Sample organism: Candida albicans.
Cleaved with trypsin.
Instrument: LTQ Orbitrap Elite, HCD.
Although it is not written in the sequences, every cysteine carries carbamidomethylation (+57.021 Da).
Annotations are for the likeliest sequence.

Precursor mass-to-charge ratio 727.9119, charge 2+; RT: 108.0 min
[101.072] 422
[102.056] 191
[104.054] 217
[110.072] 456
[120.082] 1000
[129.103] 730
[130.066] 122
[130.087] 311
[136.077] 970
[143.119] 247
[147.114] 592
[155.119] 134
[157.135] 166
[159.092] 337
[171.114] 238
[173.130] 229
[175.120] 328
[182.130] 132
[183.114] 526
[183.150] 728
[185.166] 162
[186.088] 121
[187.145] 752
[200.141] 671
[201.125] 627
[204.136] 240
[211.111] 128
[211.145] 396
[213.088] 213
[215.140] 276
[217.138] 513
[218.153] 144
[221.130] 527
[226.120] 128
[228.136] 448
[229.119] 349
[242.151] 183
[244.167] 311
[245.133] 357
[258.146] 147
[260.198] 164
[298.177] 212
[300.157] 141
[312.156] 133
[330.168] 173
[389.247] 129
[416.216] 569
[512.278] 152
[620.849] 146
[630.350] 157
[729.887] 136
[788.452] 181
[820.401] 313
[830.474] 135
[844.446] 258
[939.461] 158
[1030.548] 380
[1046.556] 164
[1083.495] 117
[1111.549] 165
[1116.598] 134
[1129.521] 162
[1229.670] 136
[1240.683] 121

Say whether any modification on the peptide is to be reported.
No reportable modification.

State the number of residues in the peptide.
14 residues long.

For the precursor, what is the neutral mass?
The calculation (m/z − 1.00728) × 2 returns 1453.809 Da.

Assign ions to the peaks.
a(2) at 187.145, y(1)-H2O at 129.103, y(1) at 147.114, y(4) at 416.216, y(10) at 1030.548, y(1)-NH3 at 130.087, b(2) at 215.140, y(8) at 844.446, y(2) at 204.136, PLS internal at 298.177, y(6) at 630.350, y(5)-NH3 at 512.278, y(12)++ at 620.849, y(12) at 1240.683

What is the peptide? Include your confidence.
* TIPLSVDVTLPDGK | 99%

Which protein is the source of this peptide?
Aldehyde dehydrogenase domain-containing protein (CAALFM_CR04870CA, A0A1D8PSW6), residues 2 to 15.

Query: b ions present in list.
b2.

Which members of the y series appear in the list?
y1, y2, y4, y6, y8, y10 and y12.